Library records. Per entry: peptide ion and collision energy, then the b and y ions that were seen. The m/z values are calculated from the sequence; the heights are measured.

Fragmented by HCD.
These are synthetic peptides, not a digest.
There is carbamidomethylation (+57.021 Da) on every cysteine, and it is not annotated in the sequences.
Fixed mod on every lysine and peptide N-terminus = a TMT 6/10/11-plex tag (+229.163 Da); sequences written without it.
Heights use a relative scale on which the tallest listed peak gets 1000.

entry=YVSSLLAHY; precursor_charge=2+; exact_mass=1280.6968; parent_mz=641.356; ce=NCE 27
• 182.081 → 20 y(1)
• 319.140 → 420 y(2)
• 390.177 → 100 y(3)
• 393.234 → 20 b(1)
• 492.302 → 30 b(2)
• 503.261 → 30 y(4)
• 550.819 → 460 b(8)++
• 616.345 → 10 y(5)
• 666.366 → 60 b(4)
• 779.450 → 220 b(5)
• 889.478 → 10 y(8)
• 892.534 → 380 b(6)
• 963.571 → 1000 b(7)

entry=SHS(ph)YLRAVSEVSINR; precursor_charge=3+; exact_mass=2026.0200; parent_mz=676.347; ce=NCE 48
• 175.119 → 1000 y(1)
• 227.634 → 80 b(2)++
• 289.162 → 140 y(2)
• 311.133 → 20 b(3)++
• 317.202 → 360 b(1)
• 402.246 → 80 y(3)
• 454.261 → 140 b(2)
• 489.278 → 200 y(4)
• 565.817 → 20 y(10)++
• 588.346 → 260 y(5)
• 703.891 → 30 y(12)++
• 717.389 → 80 y(6)
• 787.390 → 30 y(13)++
• 804.421 → 260 y(7)
• 903.489 → 100 y(8)
• 974.527 → 130 y(9)

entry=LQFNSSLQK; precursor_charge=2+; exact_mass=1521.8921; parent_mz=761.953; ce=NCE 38
• 343.254 → 1000 b(1)
• 376.276 → 740 y(1)
• 471.313 → 770 b(2)
• 504.334 → 480 y(2)
• 617.418 → 300 y(3)
• 618.381 → 260 b(3)
• 704.450 → 250 y(4)
• 732.424 → 290 b(4)
• 791.482 → 260 y(5)
• 819.456 → 190 b(5)
• 905.525 → 270 y(6)
• 1019.572 → 240 b(7)
• 1052.594 → 220 y(7)
• 1147.631 → 160 b(8)
• 1180.652 → 220 y(8)

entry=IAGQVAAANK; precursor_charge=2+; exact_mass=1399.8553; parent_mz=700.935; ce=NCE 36
• 343.254 → 830 b(1)
• 376.276 → 550 y(1)
• 414.291 → 520 b(2)
• 471.313 → 230 b(3)
• 490.319 → 400 y(2)
• 561.356 → 580 y(3)
• 599.371 → 1000 b(4)
• 632.393 → 550 y(4)
• 698.440 → 550 b(5)
• 703.430 → 920 y(5)
• 769.477 → 620 b(6)
• 802.498 → 350 y(6)
• 840.514 → 450 b(7)
• 911.551 → 290 b(8)
• 930.557 → 80 y(7)
• 987.578 → 600 y(8)
• 1025.594 → 300 b(9)
• 1058.616 → 950 y(9)

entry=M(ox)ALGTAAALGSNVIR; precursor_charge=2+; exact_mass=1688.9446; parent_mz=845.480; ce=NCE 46
• 175.119 → 1000 y(1)
• 288.203 → 140 y(2)
• 377.206 → 210 b(1)
• 387.271 → 120 y(3)
• 448.243 → 90 b(2)
• 501.314 → 130 y(4)
• 561.327 → 50 b(3)
• 588.346 → 60 y(5)
• 618.348 → 50 b(4)
• 645.368 → 140 y(6)
• 657.380 → 20 y(14)++
• 719.396 → 60 b(5)
• 758.452 → 80 y(7)
• 790.433 → 90 b(6)
• 829.489 → 100 y(8)
• 861.470 → 80 b(7)
• 900.526 → 100 y(9)
• 932.507 → 70 b(8)
• 971.563 → 290 y(10)
• 1072.611 → 50 y(11)
• 1129.632 → 160 y(12)
• 1242.716 → 80 y(13)
• 1313.754 → 140 y(14)

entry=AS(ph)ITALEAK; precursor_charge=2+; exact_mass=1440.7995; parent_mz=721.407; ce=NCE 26
• 301.207 → 480 b(1)
• 376.276 → 460 y(1)
• 447.313 → 930 y(2)
• 468.206 → 690 b(2)
• 576.355 → 600 y(3)
• 581.290 → 280 b(3)
• 682.337 → 130 b(4)
• 689.440 → 730 y(4)
• 753.375 → 270 b(5)
• 760.477 → 670 y(5)
• 861.524 → 1000 y(6)
• 866.459 → 240 b(6)
• 974.608 → 690 y(7)
• 995.501 → 290 b(7)
• 1066.538 → 140 b(8)
• 1141.607 → 60 y(8)

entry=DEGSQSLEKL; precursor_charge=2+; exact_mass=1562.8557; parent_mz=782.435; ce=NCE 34
• 345.197 → 1000 b(1)
• 474.240 → 670 b(2)
• 489.360 → 820 y(2)
• 531.261 → 260 b(3)
• 618.293 → 310 b(4)
• 618.402 → 420 y(3)
• 716.888 → 650 b(9)++
• 731.486 → 240 y(4)
• 746.352 → 470 b(5)
• 818.518 → 380 y(5)
• 833.384 → 510 b(6)
• 1033.609 → 110 y(7)
• 1075.510 → 530 b(8)
• 1090.631 → 300 y(8)
• 1219.673 → 250 y(9)

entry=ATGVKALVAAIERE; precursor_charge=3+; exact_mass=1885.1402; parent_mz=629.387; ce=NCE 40
• 148.060 → 80 y(1)
• 301.207 → 466 b(1)
• 304.162 → 636 y(2)
• 402.255 → 159 b(2)
• 433.204 → 57 y(3)
• 458.305 → 398 b(5)++
• 459.276 → 159 b(3)
• 493.824 → 693 b(6)++
• 546.288 → 91 y(4)
• 550.366 → 1000 b(7)++
• 558.345 → 227 b(4)
• 599.900 → 818 b(8)++
• 617.325 → 159 y(5)
• 635.418 → 955 b(9)++
• 664.909 → 80 y(10)++
• 670.937 → 852 b(10)++
• 688.362 → 284 y(6)
• 714.443 → 45 y(11)++
• 727.479 → 91 b(11)++
• 742.954 → 125 y(12)++
• 787.431 → 364 y(7)
• 792.000 → 205 b(12)++
• 793.477 → 318 y(13)++
• 900.515 → 159 y(8)
• 971.552 → 205 y(9)
• 1328.810 → 68 y(10)

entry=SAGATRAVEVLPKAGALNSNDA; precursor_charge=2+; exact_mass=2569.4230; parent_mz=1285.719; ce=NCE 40
• 317.202 → 460 b(1)
• 388.239 → 220 b(2)
• 445.261 → 330 b(3)
• 516.298 → 370 b(4)
• 617.346 → 330 b(5)
• 642.877 → 220 b(11)++
• 773.447 → 340 b(6)
• 870.033 → 880 b(13)++
• 905.551 → 280 b(14)++
• 934.062 → 1000 b(15)++
• 969.580 → 580 b(16)++
• 1026.123 → 150 b(17)++
• 1072.595 → 900 b(9)
• 1083.144 → 340 b(18)++
• 1126.660 → 150 b(19)++
• 1171.663 → 300 b(10)
• 1241.195 → 250 b(21)++
• 1284.747 → 500 b(11)
• 1286.690 → 440 y(11)

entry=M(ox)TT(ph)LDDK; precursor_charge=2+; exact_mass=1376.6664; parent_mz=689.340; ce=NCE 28
• 376.276 → 1000 y(1)
• 377.206 → 190 b(1)
• 478.253 → 110 b(2)
• 491.303 → 750 y(2)
• 606.330 → 260 y(3)
• 659.267 → 80 b(3)
• 719.414 → 830 y(4)
• 887.378 → 160 b(5)
• 1001.475 → 50 y(6)
• 1002.405 → 150 b(6)

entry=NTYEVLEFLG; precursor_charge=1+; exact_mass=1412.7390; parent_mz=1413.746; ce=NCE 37
• 344.213 → 170 b(1)
• 445.261 → 230 b(2)
• 608.324 → 260 b(3)
• 737.367 → 1000 b(4)
• 836.435 → 450 b(5)
• 949.519 → 240 b(6)
• 1078.562 → 250 b(7)
• 1225.630 → 30 b(8)

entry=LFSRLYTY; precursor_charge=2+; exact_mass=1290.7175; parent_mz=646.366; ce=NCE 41
• 182.081 → 689 y(1)
• 283.129 → 511 y(2)
• 343.254 → 444 b(1)
• 367.232 → 1000 b(4)++
• 423.774 → 311 b(5)++
• 490.323 → 511 b(2)
• 505.305 → 267 b(6)++
• 555.829 → 111 b(7)++
• 577.355 → 289 b(3)
• 733.456 → 467 b(4)
• 802.409 → 67 y(6)
• 846.540 → 422 b(5)
• 949.478 → 289 y(7)
• 1009.603 → 111 b(6)

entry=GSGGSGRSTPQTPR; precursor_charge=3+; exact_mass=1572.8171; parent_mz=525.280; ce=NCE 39
• 175.119 → 667 y(1)
• 272.172 → 400 y(2)
• 299.669 → 267 y(5)++
• 373.219 → 133 y(3)
• 374.224 → 120 b(2)
• 394.714 → 333 b(7)++
• 438.230 → 93 b(8)++
• 488.267 → 293 b(4)
• 488.754 → 493 b(9)++
• 501.278 → 120 y(4)
• 537.281 → 133 b(10)++
• 575.299 → 147 b(5)
• 598.331 → 1000 y(5)
• 600.808 → 133 y(12)++
• 601.310 → 573 b(11)++
• 632.320 → 213 b(6)
• 644.324 → 147 y(13)++
• 651.834 → 440 b(12)++
• 699.378 → 213 y(6)
• 700.360 → 227 b(13)++
• 786.410 → 373 y(7)